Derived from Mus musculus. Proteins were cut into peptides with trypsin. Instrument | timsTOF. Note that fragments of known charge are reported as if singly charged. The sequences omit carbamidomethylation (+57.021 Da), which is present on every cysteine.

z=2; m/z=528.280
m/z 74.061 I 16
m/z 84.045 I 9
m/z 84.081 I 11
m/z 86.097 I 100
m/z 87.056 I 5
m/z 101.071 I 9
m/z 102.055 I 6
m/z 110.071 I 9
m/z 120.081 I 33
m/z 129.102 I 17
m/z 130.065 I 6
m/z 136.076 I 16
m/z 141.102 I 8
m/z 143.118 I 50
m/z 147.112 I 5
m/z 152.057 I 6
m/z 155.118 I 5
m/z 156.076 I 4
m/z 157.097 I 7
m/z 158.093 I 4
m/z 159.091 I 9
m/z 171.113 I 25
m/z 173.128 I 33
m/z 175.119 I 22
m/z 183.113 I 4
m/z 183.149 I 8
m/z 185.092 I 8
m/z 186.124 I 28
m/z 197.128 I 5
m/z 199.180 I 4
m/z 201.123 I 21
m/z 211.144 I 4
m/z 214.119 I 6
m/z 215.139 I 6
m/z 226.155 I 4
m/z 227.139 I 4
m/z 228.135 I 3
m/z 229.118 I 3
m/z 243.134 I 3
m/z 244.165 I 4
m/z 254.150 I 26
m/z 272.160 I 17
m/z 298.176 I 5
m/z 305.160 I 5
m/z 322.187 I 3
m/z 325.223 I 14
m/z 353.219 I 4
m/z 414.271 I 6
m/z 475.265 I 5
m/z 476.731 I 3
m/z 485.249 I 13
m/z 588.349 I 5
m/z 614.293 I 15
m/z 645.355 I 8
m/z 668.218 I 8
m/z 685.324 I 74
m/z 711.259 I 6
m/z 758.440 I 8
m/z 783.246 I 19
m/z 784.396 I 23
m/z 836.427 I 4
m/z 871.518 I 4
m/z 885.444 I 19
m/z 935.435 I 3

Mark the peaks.
175.119 [y1], 322.187 [y2], 485.249 [y3], 614.293 [y4], 685.324 [y5], 784.396 [y6], 885.444 [y7], 171.113 [b2], 272.160 [b3], 158.093 [y1-NH3], 305.160 [y2-NH3], 254.150 [b3-H2O], 353.219 [b4-H2O], 143.118 [a2], 244.165 [a3], 173.128 [TV-CO internal], 183.113 [TV-H2O internal], 197.128 [LT-H2O internal], 201.123 [TV internal], 215.139 [LT internal], 74.061 [imm. T], 84.045 [imm. E-H2O], 86.097 [imm. L/I], 102.055 [imm. E], 120.081 [imm. F], 136.076 [imm. Y]

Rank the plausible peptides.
{"GLTVAEYFR": 0.99}

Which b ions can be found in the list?
b2 and b3.

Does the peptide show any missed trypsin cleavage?
No missed cleavages.

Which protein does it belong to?
ATP synthase F(1) complex catalytic subunit beta, mitochondrial (Atp5f1b, P56480), residues 286 to 294.